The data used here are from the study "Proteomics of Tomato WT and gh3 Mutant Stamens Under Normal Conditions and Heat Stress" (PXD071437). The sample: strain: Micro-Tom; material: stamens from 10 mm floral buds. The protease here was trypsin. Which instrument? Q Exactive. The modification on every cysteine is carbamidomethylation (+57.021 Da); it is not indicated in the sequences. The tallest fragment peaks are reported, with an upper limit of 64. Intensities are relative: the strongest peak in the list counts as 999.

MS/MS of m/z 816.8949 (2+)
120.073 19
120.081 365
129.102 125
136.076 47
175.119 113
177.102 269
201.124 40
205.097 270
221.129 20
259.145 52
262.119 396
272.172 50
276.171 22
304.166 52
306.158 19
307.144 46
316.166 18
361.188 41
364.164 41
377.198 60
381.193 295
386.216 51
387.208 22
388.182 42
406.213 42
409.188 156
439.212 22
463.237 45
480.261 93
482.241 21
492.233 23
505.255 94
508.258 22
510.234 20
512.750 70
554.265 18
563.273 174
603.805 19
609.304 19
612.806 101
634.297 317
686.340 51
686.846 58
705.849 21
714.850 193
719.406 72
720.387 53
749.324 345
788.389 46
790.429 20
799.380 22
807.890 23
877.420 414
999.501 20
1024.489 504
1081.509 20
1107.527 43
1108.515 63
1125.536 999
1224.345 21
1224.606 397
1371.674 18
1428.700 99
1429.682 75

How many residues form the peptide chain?
Length: 14 residues.

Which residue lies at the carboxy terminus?
Arginine (R)

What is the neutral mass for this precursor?
Multiplying (m/z − 1.00728) by 2 gives a neutral mass of 1631.775 Da.

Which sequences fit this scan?
* GFGFVTFKDEQAMR (secure, 99%)

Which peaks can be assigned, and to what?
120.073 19 none
120.081 365 F immonium
129.102 125 none
136.076 47 none
175.119 113 y1
177.102 269 a2
201.124 40 int VT
205.097 270 b2
221.129 20 none
259.145 52 none
262.119 396 b3
272.172 50 none
276.171 22 int FK
304.166 52 int GFV
306.158 19 y2
307.144 46 none
316.166 18 none
361.188 41 none
364.164 41 none
377.198 60 y3
381.193 295 a4
386.216 51 none
387.208 22 none
388.182 42 none
406.213 42 none
409.188 156 b4
439.212 22 y7(2+)
463.237 45 none
480.261 93 a5
482.241 21 none
492.233 23 none
505.255 94 y4
508.258 22 b5
510.234 20 none
512.750 70 y8(2+)
554.265 18 y9-H2O(2+)
563.273 174 y9(2+)
603.805 19 y10-H2O(2+)
609.304 19 b6
612.806 101 y10(2+)
634.297 317 y5
686.340 51 y11(2+)
686.846 58 y11(2+) 13C
705.849 21 y12-H2O(2+)
714.850 193 y12(2+)
719.406 72 none
720.387 53 none
749.324 345 y6
788.389 46 y13(2+)
790.429 20 none
799.380 22 none
807.890 23 p-H2O(2+)
877.420 414 y7
999.501 20 b9
1024.489 504 y8
1081.509 20 none
1107.527 43 y9-H2O
1108.515 63 y9-NH3
1125.536 999 y9
1224.345 21 none
1224.606 397 y10
1371.674 18 y11
1428.700 99 y12
1429.682 75 none

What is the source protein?
Glycine-rich RNA-binding protein (RBP1, K4B3H9), residues 48 to 61; number of other genes with the same peptide: 1.

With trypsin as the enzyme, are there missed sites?
n = 1; after K8.

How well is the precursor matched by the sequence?
Theory gives m/z 816.8956; the error is then -0.8 ppm.

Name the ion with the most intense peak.
It is y9 at m/z 1125.536: the last 9 residues (TFKDEQAMR), charge 1+.